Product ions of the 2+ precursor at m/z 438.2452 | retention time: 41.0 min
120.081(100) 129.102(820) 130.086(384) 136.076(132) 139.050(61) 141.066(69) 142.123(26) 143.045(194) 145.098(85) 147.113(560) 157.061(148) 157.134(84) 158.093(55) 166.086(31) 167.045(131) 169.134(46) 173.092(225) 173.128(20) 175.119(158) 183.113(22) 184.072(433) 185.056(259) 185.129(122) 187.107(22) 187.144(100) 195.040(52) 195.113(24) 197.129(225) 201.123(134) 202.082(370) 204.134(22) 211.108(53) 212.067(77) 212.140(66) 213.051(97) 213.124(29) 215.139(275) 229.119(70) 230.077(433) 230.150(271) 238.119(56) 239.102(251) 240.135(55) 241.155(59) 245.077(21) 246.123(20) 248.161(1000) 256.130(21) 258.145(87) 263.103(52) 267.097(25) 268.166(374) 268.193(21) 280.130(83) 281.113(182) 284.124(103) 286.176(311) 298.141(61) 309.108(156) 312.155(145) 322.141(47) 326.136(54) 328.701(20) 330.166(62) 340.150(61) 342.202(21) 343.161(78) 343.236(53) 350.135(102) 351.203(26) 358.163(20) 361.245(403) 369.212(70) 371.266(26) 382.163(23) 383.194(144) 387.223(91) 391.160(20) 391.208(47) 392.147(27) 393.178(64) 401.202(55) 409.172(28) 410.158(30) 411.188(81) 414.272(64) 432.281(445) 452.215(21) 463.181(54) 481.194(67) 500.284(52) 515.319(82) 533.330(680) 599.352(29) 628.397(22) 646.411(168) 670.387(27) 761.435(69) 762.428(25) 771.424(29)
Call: NDLTALTK (very high)
PTMs: none
Formula: C37H66N10O14
Mass error: -0.2 ppm
Matched intensity: 65%
Order not fixed by the main ion series: none
Peaks accounted for:
129.102  y1-H2O
130.086  y1-NH3
145.098  internal-TA-CO
147.113  y1
157.134  internal-AL-CO
173.092  internal-TA
185.129  internal-AL
187.144  internal-LT-CO
197.129  internal-LT-H2O
201.123  internal-DL-CO
202.082  a2
212.067  b2-H2O
213.051  b2-NH3
215.139  internal-LT
229.119  internal-DL
230.077  b2
230.150  y2-H2O
248.161  y2
268.166  internal-LTA-H2O
286.176  internal-LTA
312.155  internal-DLT-H2O
326.136  b3-NH3
330.166  internal-DLT
343.161  b3
343.236  y3-H2O
361.245  y3
387.223  internal-TALT
401.202  internal-DLTA
414.272  y4-H2O
432.281  y4
515.319  y5-H2O
533.330  y5
628.397  y6-H2O
646.411  y6
761.435  y7

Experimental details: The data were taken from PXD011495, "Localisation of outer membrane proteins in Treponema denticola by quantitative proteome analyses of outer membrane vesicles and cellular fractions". The sample comes from Treponema denticola ATCC 35405. SDS-PAGE for 6 min, in-gel trypsin digestion, Orbitrap (Q Exactive) LC-MS/MS, label-free quantification with MaxQuant. The sample: strain: ATCC 35405. Digestion was done with trypsin. The spectra were recorded on Q Exactive.